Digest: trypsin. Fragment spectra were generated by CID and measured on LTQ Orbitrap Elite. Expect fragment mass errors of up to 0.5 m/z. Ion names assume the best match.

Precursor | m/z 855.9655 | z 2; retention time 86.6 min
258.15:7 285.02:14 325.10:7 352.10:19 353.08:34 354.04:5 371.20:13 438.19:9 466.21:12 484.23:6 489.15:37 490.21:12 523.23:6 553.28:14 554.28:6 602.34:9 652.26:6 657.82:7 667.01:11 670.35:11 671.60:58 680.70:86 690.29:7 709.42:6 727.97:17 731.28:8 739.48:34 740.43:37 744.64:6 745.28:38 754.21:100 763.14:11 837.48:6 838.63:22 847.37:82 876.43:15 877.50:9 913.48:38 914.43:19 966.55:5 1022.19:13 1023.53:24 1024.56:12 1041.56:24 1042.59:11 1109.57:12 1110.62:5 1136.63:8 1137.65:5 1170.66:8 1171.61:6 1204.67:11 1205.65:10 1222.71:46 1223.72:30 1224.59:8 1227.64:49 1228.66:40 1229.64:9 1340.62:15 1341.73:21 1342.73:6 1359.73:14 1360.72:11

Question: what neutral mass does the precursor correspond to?
First m/z − 1.00728, then × 2: 1709.916 Da.

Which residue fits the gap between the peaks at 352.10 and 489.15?
Peak-to-peak difference 137.05; matches histidine (H), residue mass 137.06.

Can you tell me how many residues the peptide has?
Residue count: 14.

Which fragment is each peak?
y2 352.10, y3 489.15, y4 602.34, y7 913.48, y8 1041.56, y9 1170.66, y10 1227.64, y11 1340.62, b2 258.15, b3 371.20, b4 484.23, b6 670.35, b10 1109.57, b11 1222.71, b12 1359.73, b12 2+ 680.70, b13 2+ 754.21, y8-H2O 1023.53, b3-H2O 353.08, b4-H2O 466.21, b5-H2O 523.23, b6-H2O 652.26, b11-H2O 1204.67, b12-H2O 1341.73, precursor-H2O 2+ 847.37, y3 13C 490.21, y7 13C 914.43, y8 13C 1042.59, b10 13C 1110.62, y9 13C 1171.61, b11 13C 1223.72, y10 13C 1228.66, b12 13C 1360.72

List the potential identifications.
EQLIGEKPTLIHFW
Chance of being right: 99%
Alternatives: none

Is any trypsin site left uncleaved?
There are none.

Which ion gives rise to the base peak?
m/z 754.21 is identified as b13 2+, representing the first 13 residues (EQLIGEKPTLIHF), charge 2+.

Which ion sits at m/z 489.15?
The m/z 489.15 peak is y3, meaning the last 3 residues (HFW), charge 1+.